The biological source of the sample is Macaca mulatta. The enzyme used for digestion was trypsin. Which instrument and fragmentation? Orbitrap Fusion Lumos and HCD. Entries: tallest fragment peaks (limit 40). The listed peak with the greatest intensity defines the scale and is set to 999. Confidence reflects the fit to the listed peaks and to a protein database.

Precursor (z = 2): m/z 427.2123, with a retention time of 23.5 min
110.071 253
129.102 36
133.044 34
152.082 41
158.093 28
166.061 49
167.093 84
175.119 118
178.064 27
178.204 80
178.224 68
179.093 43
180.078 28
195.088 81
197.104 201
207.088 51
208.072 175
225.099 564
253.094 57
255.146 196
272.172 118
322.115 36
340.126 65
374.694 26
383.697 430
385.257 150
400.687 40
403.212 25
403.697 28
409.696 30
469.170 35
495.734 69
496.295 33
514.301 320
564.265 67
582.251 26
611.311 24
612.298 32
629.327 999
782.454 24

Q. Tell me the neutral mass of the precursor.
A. Result 852.410 Da; calc: (m/z − 1.00728) × 2.

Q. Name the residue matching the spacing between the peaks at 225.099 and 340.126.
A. It works out to 115.027, which fits aspartate (D) (residue mass 115.027).

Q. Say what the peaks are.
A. 175.119 y1+, 272.172 y2+, 385.257 y3+, 514.301 y4+, 629.327 y5+, 383.697 y6++, 225.099 b2+, 340.126 b3+, 469.170 b4+, 582.251 b5+, 158.093 y1-NH3+, 255.146 y2-NH3+, 611.311 y5-H2O+, 612.298 y5-NH3+, 374.694 y6-H2O++, 207.088 b2-H2O+, 322.115 b3-H2O+, 197.104 a2+, 253.094 int. HD, 110.071 Imm-H

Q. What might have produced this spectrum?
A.
- SHDELPR, very high, 99%

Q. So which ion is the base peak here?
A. Ion: y5+. m/z: 629.327. Corresponds to the last 5 residues (DELPR), charge 1+.

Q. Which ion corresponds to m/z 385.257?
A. mz=385.257; ion=y3+; description=the last 3 residues (LPR), charge 1+

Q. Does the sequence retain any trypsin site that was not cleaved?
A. Zero missed sites.

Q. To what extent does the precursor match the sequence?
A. Since the calculated m/z is 427.2118, the error works out to +1.2 ppm.